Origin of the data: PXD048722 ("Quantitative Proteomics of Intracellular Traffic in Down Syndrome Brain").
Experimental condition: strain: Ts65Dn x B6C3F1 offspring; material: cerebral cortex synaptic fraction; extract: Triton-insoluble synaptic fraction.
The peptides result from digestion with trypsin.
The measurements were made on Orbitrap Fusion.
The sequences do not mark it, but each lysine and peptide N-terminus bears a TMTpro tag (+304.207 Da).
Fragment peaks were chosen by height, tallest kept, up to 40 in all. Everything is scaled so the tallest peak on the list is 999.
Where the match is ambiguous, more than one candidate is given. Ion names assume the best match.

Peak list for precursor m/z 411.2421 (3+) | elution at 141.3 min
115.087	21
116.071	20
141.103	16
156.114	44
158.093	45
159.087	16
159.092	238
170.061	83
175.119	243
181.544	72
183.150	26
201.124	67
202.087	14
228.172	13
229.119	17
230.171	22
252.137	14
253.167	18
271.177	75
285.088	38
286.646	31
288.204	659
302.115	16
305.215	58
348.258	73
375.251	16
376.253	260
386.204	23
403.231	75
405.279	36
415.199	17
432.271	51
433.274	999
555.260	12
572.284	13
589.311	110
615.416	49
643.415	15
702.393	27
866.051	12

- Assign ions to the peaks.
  [(175.119, "y1 +R"), (288.204, "y2 +L"), (403.231, "y3 +D"), (589.311, "y4 +W"), (702.393, "y5 +I"), (376.253, "b1 +A"), (433.274, "b2 +G"), (643.415, "b4 +PI"), (158.093, "y1-NH3"), (271.177, "y2-NH3"), (386.204, "y3-NH3"), (572.284, "y4-NH3"), (286.646, "y4-NH3++"), (348.258, "a1"), (405.279, "a2"), (615.416, "a4"), (201.124, "internal DL-CO"), (229.119, "internal DL"), (302.115, "internal WD"), (415.199, "internal IWD"), (159.092, "immonium W"), (305.215, "tag ion")]

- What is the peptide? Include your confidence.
  AGPIWDLR, near certain, 99%